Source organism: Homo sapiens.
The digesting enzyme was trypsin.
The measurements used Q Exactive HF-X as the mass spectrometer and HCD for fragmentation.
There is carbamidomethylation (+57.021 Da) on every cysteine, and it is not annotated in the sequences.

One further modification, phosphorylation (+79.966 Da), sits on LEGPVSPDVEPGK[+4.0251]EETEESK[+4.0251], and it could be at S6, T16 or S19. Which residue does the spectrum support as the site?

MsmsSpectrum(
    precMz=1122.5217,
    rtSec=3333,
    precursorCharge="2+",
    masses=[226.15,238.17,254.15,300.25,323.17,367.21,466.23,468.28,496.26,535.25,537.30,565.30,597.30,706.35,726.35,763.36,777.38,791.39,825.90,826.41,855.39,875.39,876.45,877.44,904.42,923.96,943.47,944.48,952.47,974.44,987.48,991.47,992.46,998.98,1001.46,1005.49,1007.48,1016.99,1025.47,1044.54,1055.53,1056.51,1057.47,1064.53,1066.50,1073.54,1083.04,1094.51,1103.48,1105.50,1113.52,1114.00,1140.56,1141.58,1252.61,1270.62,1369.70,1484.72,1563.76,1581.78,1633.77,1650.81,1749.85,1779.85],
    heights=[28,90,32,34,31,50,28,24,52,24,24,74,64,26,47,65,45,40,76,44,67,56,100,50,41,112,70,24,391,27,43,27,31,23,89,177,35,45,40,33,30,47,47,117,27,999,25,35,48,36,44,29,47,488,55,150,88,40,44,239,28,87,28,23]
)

Supporting ion data: y10 at 1141.58, y11 at 1270.62 and y14 at 1581.78. Fit: S6, not T16. There is a fit between y10 at 1141.58, y11 at 1270.62 and y14 at 1581.78 and S6, and none between y10 at 1141.58, y11 at 1270.62 and y14 at 1581.78 and S19. Site assignment: S6 (LEGPVS[+79.9663]PDVEPGK[+4.0251]EETEESK[+4.0251]).

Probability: 0.99
Labelled peaks: 238.17 is y2; 254.15 is int(GPV); 367.21 is y3; 496.26 is y4; 565.30 is b6-H3PO4; 597.30 is y5; 726.35 is y6; 777.38 is b8-H3PO4; 791.39 is y14++; 825.90 is b16-H3PO4++; 855.39 is y7; 876.45 is b9-H3PO4; 923.96 is y17-H3PO4++; 952.47 is y18-H3PO4++; 974.44 is b9; 992.46 is y18-H2O++; 1001.46 is y18++; 1005.49 is b10-H3PO4; 1016.99 is y19-H3PO4++; 1044.54 is y9; 1057.47 is y19-NH3++; 1073.54 is parent-H3PO4++; 1103.48 is b10; 1113.52 is parent-H2O++; 1114.00 is parent-NH3++; 1141.58 is y10; 1252.61 is y11-H2O; 1270.62 is y11; 1369.70 is y12; 1484.72 is y13; 1563.76 is y14-H2O; 1581.78 is y14; 1650.81 is b16-H3PO4; 1749.85 is y16-H3PO4; 1779.85 is b17-H3PO4